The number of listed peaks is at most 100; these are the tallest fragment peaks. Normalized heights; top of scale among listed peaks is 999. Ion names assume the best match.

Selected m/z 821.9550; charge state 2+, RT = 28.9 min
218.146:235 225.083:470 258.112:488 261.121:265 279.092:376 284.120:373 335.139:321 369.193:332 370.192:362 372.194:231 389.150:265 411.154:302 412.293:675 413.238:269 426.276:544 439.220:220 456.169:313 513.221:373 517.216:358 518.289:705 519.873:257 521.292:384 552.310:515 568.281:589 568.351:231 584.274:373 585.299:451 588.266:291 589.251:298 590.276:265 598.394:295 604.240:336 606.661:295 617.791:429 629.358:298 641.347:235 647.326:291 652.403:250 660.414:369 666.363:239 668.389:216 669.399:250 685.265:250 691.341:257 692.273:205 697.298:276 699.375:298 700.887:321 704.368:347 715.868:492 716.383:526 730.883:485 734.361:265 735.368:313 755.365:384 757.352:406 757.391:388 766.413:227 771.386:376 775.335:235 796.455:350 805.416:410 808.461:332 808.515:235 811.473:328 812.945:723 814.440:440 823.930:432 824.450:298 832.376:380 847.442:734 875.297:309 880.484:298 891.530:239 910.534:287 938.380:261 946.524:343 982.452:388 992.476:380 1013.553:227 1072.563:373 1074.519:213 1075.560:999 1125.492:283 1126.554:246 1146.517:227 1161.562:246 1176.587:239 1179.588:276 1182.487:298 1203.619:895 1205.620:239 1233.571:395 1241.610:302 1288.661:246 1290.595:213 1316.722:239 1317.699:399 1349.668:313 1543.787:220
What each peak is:
y4: 518.289
y5: 647.326
y6: 734.361
y7: 847.442
y8: 946.524
y9: 1075.560
y10: 1203.619
y11: 1316.722
y12^2: 715.868
b5: 568.351
b7: 796.455
b8-H2O: 891.530
precursor-H2O^2: 812.945
Proposed peptide: IVNLQEVLSENEKK
Estimated confidence: 99%
Calculated mass: 1641.8938 Da; Mass error: +1.0 ppm; Explained intensity: 19%; Cleavages seen: 9 of 13; Source protein: Structural maintenance of chromosomes protein 2 (Smc2, Q8CG48); Species: Mus musculus; Residues the ladder does not order: I1-V2, N11-K14

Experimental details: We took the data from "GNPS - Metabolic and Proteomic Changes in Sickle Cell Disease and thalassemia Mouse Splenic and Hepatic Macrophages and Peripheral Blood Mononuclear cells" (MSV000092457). The analysed material came from Mus musculus. Recorded for this sample: material: spleen macrophages; health: beta-thalassemia; genotype: Hbbth3/+ (heterozygous beta1/beta2 globin deletion). Digestion: trypsin. Measured on timsTOF Pro 2.